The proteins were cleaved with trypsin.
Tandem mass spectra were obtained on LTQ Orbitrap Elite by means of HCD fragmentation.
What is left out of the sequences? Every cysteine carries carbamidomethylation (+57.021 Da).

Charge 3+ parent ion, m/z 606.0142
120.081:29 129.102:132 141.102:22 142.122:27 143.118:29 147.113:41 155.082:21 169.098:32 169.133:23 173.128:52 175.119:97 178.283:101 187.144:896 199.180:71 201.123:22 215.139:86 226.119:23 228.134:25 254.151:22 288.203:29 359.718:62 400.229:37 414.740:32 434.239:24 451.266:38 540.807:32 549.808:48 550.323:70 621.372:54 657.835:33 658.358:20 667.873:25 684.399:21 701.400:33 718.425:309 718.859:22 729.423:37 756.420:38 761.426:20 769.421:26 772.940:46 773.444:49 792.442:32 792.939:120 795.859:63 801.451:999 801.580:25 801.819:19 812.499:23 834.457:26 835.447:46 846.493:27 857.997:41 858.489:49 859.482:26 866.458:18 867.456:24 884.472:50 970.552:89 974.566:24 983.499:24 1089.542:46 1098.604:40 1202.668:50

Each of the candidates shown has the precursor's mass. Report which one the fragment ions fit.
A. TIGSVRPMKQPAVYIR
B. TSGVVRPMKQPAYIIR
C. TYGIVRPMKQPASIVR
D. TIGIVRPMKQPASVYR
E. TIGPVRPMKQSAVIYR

A, sequence TIGSVRPMKQPAVYIR. The b and y ion matches total 15 for A, 3 for B, 2 for C, 5 for D and 7 for E.

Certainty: confident
Assignments: [(141.102, "PA-CO internal"), (169.098, "PA internal"), (175.119, "y1"), (187.144, "a2"), (215.139, "b2"), (226.119, "QP internal"), (254.151, "b3-H2O"), (288.203, "y2"), (359.718, "y6++"), (400.229, "GSVR internal"), (434.239, "y3-NH3"), (451.266, "y3"), (540.807, "b10-H2O++"), (549.808, "b10++"), (621.372, "y5"), (701.400, "y6-NH3"), (718.425, "y6"), (729.423, "y12++"), (772.940, "y13++"), (773.444, "y13++ iso1"), (792.442, "y14-H2O++"), (792.939, "y14-NH3++"), (801.451, "y14++"), (857.997, "y15++"), (970.552, "b9"), (1098.604, "b10"), (1202.668, "y10")]